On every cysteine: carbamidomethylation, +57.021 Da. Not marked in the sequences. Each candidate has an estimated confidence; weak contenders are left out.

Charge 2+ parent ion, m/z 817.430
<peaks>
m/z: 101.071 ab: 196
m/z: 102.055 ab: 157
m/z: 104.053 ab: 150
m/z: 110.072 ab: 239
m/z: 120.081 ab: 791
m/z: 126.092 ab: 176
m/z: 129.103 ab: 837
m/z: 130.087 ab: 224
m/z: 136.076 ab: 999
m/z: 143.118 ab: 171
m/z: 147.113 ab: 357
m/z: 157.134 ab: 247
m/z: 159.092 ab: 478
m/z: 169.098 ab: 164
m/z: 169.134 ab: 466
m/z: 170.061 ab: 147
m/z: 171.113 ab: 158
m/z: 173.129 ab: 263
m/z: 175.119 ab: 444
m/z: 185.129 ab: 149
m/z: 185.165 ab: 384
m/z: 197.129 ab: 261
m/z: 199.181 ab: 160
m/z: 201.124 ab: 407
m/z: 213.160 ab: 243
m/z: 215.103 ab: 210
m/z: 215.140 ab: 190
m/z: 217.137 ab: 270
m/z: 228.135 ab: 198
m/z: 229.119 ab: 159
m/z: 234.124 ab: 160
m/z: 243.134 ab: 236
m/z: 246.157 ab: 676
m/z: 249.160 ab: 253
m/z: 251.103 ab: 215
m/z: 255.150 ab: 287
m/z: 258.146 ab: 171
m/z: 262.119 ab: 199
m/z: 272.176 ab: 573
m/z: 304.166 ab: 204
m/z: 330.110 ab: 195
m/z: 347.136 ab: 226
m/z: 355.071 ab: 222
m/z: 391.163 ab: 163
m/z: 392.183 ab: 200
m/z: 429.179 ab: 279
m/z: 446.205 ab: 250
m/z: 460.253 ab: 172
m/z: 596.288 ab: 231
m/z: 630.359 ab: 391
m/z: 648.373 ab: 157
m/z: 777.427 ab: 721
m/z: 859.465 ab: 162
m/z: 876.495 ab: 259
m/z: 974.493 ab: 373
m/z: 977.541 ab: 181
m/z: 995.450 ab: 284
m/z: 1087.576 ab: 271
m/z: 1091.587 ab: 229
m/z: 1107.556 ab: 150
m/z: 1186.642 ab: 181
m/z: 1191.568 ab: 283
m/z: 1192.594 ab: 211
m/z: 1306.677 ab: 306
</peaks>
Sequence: VDIGGTNTVFGIVDAR
Estimated probability: 0.99
Lower-ranked matches: n/a
Modifications: none
Formula: C71H116N20O24
Explained intensity: 27%
Bond coverage: 10 of 15
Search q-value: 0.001
Neutral mass: 1632.845 Da
Labelled peaks:
120.08 → immonium F
175.12 → y1
215.10 → b2
228.14 → int IGG
246.16 → y2
304.17 → int VFG
460.25 → y4
630.36 → y6
777.43 → y7
859.47 → y8-NH3
876.50 → y8
977.54 → y9
1091.59 → y10
1306.68 → y13

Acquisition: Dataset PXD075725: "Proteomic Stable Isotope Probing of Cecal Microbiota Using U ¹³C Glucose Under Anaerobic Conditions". Proteomic stable isotope probing was used to identify active members of mouse cecal microbiota that assimilate carbon from glucose. Cecal microbiota were incubated anaerobically in deoxygenated M9 medium with 100% U-13C glucose, and proteins were analysed by metaproteomics to measure 13C incorporation. Sample conditions: organism: mouse cecal microbiota; treatment: 100% U-13C glucose labelling; medium: deoxygenated M9 medium with 0.3 g/L sodium thioglycolate; setting: anaerobic incubation. Proteolysis was carried out with trypsin. Spectra were recorded on Orbitrap Fusion Lumos using HCD fragmentation.